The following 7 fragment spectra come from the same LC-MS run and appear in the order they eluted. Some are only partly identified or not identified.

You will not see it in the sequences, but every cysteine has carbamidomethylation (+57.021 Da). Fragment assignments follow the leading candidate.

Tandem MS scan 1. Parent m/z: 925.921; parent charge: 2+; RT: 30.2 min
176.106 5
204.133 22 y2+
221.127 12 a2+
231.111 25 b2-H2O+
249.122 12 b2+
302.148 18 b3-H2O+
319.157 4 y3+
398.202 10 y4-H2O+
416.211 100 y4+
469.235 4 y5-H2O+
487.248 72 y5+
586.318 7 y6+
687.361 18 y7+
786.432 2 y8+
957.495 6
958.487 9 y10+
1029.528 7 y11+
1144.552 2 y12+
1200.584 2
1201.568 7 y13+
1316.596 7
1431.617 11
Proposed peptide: FTATDNGDAGN[+0.9840]VTVAPDGK
Confidence in the match: favoured
Lower-ranked matches: FTATDN[+0.9840]GDAGNVTVAPDGK [outside chance]
Too few site-determining ions to place the modification firmly.

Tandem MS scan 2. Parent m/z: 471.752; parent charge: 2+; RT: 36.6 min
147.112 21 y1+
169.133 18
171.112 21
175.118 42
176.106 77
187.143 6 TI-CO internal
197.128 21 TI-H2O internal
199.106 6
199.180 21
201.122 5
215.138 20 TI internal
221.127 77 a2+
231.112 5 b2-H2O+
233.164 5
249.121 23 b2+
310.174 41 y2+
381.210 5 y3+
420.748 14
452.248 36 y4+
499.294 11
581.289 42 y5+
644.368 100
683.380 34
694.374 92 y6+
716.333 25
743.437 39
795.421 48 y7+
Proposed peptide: FTIQ[+0.9840]AAYK
Confidence in the match: secure
Calculated mass: 941.4858 Da
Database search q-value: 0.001

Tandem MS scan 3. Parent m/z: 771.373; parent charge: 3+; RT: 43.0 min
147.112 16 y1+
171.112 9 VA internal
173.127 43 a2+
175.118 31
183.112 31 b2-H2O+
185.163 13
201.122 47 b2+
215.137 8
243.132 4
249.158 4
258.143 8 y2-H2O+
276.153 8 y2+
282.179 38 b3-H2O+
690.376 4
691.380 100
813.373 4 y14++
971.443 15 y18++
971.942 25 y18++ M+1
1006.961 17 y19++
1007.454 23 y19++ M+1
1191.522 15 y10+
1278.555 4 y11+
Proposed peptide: VTVASGTAFSLSPEAAERM[+15.9949]N[+0.9840]EK
Confidence in the match: uncertain
Lower-ranked matches: VTVASGTAFSLSP[+15.9949]EAAERMN[+0.9840]EK [outside chance]
Too few site-determining ions to place the modification firmly.

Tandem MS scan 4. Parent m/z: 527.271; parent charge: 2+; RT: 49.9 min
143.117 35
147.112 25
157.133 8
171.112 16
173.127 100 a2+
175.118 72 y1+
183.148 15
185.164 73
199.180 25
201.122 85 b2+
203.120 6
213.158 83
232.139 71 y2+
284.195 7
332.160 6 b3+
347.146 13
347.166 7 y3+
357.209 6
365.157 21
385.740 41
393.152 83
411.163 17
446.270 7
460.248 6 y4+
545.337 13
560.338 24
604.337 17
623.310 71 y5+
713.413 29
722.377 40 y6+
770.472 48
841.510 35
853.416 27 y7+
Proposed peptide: SLMVYLN[+0.9840]GR
Confidence in the match: secure
Calculated mass: 1052.5325 Da
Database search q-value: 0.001

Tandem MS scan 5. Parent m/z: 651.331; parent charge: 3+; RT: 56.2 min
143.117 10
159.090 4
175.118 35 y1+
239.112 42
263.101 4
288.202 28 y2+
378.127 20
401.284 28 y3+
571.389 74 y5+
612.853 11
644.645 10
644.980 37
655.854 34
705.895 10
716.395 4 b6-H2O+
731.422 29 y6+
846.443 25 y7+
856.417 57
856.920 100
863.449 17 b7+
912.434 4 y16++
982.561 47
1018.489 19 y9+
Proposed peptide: KLLDYTEAGDN[+0.9840]CGLLLR
Confidence in the match: secure
Calculated mass: 1950.9721 Da
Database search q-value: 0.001

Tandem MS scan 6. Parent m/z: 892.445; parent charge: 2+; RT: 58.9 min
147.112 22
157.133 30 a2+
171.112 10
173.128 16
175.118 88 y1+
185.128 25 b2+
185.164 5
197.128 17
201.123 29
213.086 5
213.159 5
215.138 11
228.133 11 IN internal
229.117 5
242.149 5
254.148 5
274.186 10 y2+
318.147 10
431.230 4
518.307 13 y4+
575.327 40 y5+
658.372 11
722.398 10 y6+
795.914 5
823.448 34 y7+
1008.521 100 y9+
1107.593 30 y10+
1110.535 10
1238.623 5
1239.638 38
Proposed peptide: AINTEM[+15.9949]VGQTFGPFVR via the M+1 peak
Confidence in the match: probable
Lower-ranked matches: AIN[+0.9840]TEM[+15.9949]VGQTFGPFVR [outside chance]
The 1 Da shift has two readings: isotope or deamidation.
Calculated mass: 1781.8771 Da
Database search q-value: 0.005

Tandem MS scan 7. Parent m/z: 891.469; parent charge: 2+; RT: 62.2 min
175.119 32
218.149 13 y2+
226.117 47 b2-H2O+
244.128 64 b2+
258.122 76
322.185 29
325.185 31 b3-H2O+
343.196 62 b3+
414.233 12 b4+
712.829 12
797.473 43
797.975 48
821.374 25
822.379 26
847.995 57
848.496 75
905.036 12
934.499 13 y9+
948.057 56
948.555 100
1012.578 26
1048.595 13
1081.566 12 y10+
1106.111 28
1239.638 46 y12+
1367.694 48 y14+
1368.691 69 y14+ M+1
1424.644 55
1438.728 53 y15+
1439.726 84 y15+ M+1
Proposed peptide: DKVAGASAFAAFAQEVAK via the M+1 peak
Confidence in the match: probable
Calculated mass: 1779.9155 Da
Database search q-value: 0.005

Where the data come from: Shotgun palaeoproteomics of ancient human dental calculus from Mongol-era elite individuals in permafrost burials was used to detect dietary proteins, especially milk proteins from yak, horse, cattle and sheep/goat. Calculus from 11 adult individuals was analysed, one run per individual, with no experimental groups. The sample: organism: Homo sapiens; material: dental calculus (archaeological); extract: SP3 protein extraction, trypsin digest. Proteins were proteolysed with trypsin.